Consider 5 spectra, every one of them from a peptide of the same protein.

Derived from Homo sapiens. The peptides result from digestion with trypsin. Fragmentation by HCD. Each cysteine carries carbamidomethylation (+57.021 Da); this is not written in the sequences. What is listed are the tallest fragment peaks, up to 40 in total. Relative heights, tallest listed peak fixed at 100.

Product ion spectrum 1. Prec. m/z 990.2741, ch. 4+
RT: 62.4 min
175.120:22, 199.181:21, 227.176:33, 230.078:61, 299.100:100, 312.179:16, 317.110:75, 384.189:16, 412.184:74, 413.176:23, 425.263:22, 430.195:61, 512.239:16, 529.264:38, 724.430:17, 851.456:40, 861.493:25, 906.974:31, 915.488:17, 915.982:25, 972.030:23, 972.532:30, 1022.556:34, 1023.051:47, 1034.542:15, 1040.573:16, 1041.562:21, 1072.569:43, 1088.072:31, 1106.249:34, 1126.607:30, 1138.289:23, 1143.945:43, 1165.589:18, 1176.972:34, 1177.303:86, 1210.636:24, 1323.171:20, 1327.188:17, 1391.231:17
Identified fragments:
y1+ +R 175.120
y2+ +H 312.179
y3+ +L 425.263
y5+ +WI 724.430
y6+ +H 861.493
y8+ +HQ 1126.607
y13++ 851.456
y14++ +Q 915.488
y15++ +L 972.030
y16++ +T 1022.556
y17++ +M 1088.072
y21++ 1327.188
y22++ +K 1391.231
y26+++ 1072.569
y27+++ +T 1106.249
y28+++ +L 1143.945
y29+++ +V 1176.972
b2+ +DN 230.078
b3+ +S 317.110
b4+ +L 430.195
b5+ +V 529.264
y14-NH3++ 906.974
b3-H2O+ 299.100
b4-H2O+ 412.184
b5-NH3+ 512.239
int IL-CO 199.181
int IL 227.176
y14++ iso1 915.982
y15++ iso1 972.532
y16++ iso1 1023.051
y29+++ iso1 1177.303
Shortlist: {"DNSLVLTPSHIKAYMLMTLQGLEYLHQHWILHR": 0.99}

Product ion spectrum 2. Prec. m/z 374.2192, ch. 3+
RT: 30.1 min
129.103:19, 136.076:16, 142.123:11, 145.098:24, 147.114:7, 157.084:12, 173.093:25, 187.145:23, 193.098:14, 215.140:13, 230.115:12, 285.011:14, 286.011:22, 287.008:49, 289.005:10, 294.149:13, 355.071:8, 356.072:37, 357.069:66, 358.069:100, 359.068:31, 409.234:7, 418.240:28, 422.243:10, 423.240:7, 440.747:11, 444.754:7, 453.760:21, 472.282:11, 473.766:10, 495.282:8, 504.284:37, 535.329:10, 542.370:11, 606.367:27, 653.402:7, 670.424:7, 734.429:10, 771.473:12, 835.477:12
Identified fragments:
y1+ +K 147.114
y2+ +M(+15.99) 294.149
y3+ +K 422.243
y4+ +L 535.329
y5+ +A 606.367
y6+ +Q 734.429
y7+ +T 835.477
y7++ 418.240
y8++ +A 453.760
y9++ +T 504.284
b2+ +IT 215.140
y1-H2O+ 129.103
y5-CH4SO+ 542.370
y6-CH4SO+ 670.424
y7-CH4SO+ 771.473
y7-H2O++ 409.234
y8-H2O++ 444.754
y9-CH4SO++ 472.282
y9-H2O++ 495.282
a2+ 187.145
Shortlist: {"ITATQALKM(+15.99)K": 0.99}

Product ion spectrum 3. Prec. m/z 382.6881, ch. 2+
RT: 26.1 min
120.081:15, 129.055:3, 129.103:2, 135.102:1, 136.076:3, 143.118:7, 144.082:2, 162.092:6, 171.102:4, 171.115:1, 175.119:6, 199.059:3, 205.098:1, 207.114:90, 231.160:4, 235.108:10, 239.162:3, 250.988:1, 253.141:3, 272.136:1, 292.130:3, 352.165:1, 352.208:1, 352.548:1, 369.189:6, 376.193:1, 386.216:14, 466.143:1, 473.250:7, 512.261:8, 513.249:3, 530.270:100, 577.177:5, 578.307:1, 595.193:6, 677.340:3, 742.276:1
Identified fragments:
y1+ +R 175.119
y3+ +PN 386.216
y4+ +S 473.250
y5+ +G 530.270
y6+ +F 677.340
b2+ +SF 235.108
b3+ +G 292.130
y2-NH3+ 272.136
y3-NH3+ 369.189
y5-H2O+ 512.261
y5-NH3+ 513.249
a2+ 207.114
int FG 205.098
Imm-F 120.081
Shortlist: {"SFGSPNR": 0.99}

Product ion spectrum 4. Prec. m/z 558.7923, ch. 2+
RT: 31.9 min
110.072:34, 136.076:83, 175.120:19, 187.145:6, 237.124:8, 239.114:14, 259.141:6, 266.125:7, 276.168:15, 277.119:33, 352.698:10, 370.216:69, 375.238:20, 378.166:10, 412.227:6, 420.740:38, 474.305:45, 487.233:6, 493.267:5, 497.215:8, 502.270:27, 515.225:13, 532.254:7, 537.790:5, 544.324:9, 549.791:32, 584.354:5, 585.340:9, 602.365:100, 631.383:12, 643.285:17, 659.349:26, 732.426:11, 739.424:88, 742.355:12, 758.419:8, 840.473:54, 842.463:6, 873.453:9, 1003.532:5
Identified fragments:
y1+ +R 175.120
y2+ +T 276.168
y3+ +V 375.238
y4+ +V 474.305
y5+ +Q 602.365
y6+ +H 739.424
y6++ 370.216
y7+ +T 840.473
y7++ 420.740
y8+ +Y 1003.532
y8++ 502.270
b2+ +(+42.01)-AY 277.119
b3+ +T 378.166
b4+ +H 515.225
b5+ +Q 643.285
b6+ +V 742.355
y2-NH3+ 259.141
y5-H2O+ 584.354
y5-NH3+ 585.340
y7-NH3++ 412.227
y8-H2O++ 493.267
b4-H2O+ 497.215
a4+ 487.233
parent-H2O++ 549.791
int TH 239.114
int HQ 266.125
Imm-H 110.072
Imm-Y 136.076
Shortlist: {"(+42.01)-AYTHQVVTR": 0.99}

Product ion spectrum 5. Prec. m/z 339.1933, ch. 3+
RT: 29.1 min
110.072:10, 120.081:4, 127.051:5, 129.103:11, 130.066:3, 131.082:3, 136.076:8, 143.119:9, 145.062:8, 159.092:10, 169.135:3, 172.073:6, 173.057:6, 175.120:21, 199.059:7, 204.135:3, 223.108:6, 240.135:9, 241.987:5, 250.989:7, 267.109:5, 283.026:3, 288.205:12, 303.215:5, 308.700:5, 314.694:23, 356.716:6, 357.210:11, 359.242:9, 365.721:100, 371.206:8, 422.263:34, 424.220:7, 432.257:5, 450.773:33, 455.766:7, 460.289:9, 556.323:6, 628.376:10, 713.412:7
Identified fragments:
y1+ +R 175.120
y2+ +L 288.205
y3+ +A 359.242
y4+ +T 460.289
y5++ +R 308.700
y6++ +N 365.721
y7++ +I 422.263
y8++ +G 450.773
b2+ +DG 173.057
y6-NH3+ 713.412
y6-H2O++ 356.716
y6-NH3++ 357.210
a2+ 145.062
Shortlist: {"DGINRTALR": 0.99}

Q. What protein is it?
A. Cyclin-dependent kinase 7 (CDK7, P50613).

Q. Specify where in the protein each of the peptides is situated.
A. DGINRTALR (53-61), DNSLVLTPSHIKAYMLMTLQGLEYLHQHWILHR (104-136), SFGSPNR (161-167), AYTHQVVTR (168-176), ITATQALKMK (284-293).

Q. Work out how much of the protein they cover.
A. 68 of 346 residues (20%).